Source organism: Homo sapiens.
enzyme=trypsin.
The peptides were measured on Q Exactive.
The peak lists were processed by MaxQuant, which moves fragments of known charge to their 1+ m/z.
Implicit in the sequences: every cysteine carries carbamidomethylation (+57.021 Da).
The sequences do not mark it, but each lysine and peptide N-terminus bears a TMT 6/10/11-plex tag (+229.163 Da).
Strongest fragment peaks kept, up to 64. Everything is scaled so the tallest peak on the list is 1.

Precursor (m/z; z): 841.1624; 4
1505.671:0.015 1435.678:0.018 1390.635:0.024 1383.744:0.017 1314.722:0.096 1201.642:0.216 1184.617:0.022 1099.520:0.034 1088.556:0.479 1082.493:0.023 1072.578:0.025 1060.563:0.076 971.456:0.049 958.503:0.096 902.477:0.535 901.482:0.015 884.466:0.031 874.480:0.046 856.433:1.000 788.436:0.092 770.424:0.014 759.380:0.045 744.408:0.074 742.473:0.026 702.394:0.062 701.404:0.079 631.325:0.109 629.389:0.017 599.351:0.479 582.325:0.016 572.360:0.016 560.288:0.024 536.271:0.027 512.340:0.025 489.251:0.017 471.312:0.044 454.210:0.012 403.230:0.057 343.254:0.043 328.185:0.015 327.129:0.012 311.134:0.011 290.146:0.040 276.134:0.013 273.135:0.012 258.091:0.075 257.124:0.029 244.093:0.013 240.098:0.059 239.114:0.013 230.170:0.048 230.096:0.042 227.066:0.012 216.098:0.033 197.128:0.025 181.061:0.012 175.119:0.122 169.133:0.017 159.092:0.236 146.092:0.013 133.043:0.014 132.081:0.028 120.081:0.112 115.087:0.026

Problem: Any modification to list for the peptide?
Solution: The answer is no.

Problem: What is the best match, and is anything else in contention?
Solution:
1. LQETSNWLLSQQQADGSFQDPCPVLDR (confidence 98%)

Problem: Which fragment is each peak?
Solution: 175.119 (y1) | 290.146 (y2) | 403.230 (y3) | 599.351 (y5) | 759.380 (y6) | 856.433 (y7) | 971.456 (y8) | 1099.520 (y9) | 1390.635 (y12) | 1505.671 (y13) | 343.254 (b1) | 471.312 (b2) | 701.404 (b4) | 788.436 (b5) | 902.477 (b6) | 1088.556 (b7) | 1201.642 (b8) | 1314.722 (b9) | 582.325 (y5-NH3) | 1082.493 (y9-NH3) | 770.424 (b5-H2O) | 884.466 (b6-H2O) | 1184.617 (b8-NH3) | 1383.744 (b10-H2O) | 572.360 (a3) | 874.480 (a6) | 1060.563 (a7) | 169.133 (internal-PV-CO) | 197.128 (internal-PV) | 216.098 (internal-SQ) | 230.096 (internal-PC-CO) | 244.093 (internal-QD) | 257.124 (internal-QQ) | 258.091 (internal-PC) | 276.134 (internal-FQ) | 328.185 (internal-VLD) | 454.210 (internal-PCPV) | 120.081 (imm. F) | 133.043 (imm. C(cam)) | 159.092 (imm. W) | 230.170 (intact tag)

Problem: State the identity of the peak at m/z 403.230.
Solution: m/z 403.230 is assigned as y3, that is, the last 3 residues (LDR), charge 1+.

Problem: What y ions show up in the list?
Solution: y1, y2, y3, y5, y6, y7, y8, y9, y12 and y13.

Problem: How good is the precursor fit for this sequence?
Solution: Theoretical m/z = 841.1635, thus error = -1.3 ppm.